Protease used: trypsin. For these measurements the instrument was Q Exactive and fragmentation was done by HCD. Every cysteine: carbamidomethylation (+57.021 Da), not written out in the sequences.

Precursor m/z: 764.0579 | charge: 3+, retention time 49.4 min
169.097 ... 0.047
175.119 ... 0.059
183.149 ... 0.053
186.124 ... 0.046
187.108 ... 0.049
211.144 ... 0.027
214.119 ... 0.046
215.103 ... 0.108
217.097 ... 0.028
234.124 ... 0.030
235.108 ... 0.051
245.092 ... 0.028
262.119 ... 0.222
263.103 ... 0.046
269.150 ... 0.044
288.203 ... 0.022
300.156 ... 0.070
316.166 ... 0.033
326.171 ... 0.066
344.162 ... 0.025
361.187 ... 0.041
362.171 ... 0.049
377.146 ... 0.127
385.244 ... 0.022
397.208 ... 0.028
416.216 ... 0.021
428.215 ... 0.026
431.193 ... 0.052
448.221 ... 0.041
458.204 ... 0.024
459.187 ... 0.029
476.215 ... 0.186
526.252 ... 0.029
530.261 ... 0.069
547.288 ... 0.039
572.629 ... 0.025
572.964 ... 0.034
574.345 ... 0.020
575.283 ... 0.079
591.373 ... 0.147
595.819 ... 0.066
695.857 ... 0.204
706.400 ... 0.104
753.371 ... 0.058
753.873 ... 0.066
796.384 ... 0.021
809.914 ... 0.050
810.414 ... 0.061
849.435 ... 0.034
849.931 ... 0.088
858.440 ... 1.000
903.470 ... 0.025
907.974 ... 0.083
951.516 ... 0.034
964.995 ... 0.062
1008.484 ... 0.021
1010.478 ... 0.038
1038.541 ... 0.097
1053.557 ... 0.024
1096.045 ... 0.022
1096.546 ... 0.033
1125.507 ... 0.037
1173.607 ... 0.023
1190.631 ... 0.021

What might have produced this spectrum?
VDFNVPLDAEGNVVDDFRIR
Conf.: 99%

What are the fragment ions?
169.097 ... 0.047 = n/a
175.119 ... 0.059 = y1
183.149 ... 0.053 = int. PL-CO
186.124 ... 0.046 = int. NV-CO
187.108 ... 0.049 = a2
211.144 ... 0.027 = int. PL
214.119 ... 0.046 = int. NV
215.103 ... 0.108 = b2
217.097 ... 0.028 = n/a
234.124 ... 0.030 = int. FN-CO
235.108 ... 0.051 = int. DF-CO
245.092 ... 0.028 = n/a
262.119 ... 0.222 = int. FN
263.103 ... 0.046 = int. DF
269.150 ... 0.044 = n/a
288.203 ... 0.022 = y2
300.156 ... 0.070 = int. LDA
316.166 ... 0.033 = n/a
326.171 ... 0.066 = int. PLD
344.162 ... 0.025 = b3-H2O
361.187 ... 0.041 = int. FNV
362.171 ... 0.049 = b3
377.146 ... 0.127 = int. DFN
385.244 ... 0.022 = n/a
397.208 ... 0.028 = int. PLDA
416.216 ... 0.021 = n/a
428.215 ... 0.026 = int. NVVD
431.193 ... 0.052 = n/a
448.221 ... 0.041 = a4
458.204 ... 0.024 = b4-H2O
459.187 ... 0.029 = b4-NH3
476.215 ... 0.186 = b4
526.252 ... 0.029 = int. PLDAE
530.261 ... 0.069 = n/a
547.288 ... 0.039 = a5
572.629 ... 0.025 = n/a
572.964 ... 0.034 = n/a
574.345 ... 0.020 = y4-NH3
575.283 ... 0.079 = b5
591.373 ... 0.147 = y4
595.819 ... 0.066 = y10²⁺
695.857 ... 0.204 = y12²⁺
706.400 ... 0.104 = y5
753.371 ... 0.058 = y13²⁺
753.873 ... 0.066 = y13²⁺ M+1
796.384 ... 0.021 = n/a
809.914 ... 0.050 = y14²⁺
810.414 ... 0.061 = y14²⁺ M+1
849.435 ... 0.034 = y15-H2O²⁺
849.931 ... 0.088 = y15-NH3²⁺
858.440 ... 1.000 = y15²⁺
903.470 ... 0.025 = y7-NH3
907.974 ... 0.083 = y16²⁺
951.516 ... 0.034 = n/a
964.995 ... 0.062 = y17²⁺
1008.484 ... 0.021 = n/a
1010.478 ... 0.038 = n/a
1038.541 ... 0.097 = n/a
1053.557 ... 0.024 = n/a
1096.045 ... 0.022 = y19²⁺
1096.546 ... 0.033 = y19²⁺ M+1
1125.507 ... 0.037 = n/a
1173.607 ... 0.023 = y10-NH3
1190.631 ... 0.021 = y10

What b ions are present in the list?
b2, b3, b4 and b5.

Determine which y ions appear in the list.
y1, y2, y4, y5, y10, y12, y13, y14, y15, y16, y17 and y19.

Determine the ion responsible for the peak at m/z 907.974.
The m/z 907.974 peak is y16²⁺, meaning the last 16 residues (VPLDAEGNVVDDFRIR), charge 2+.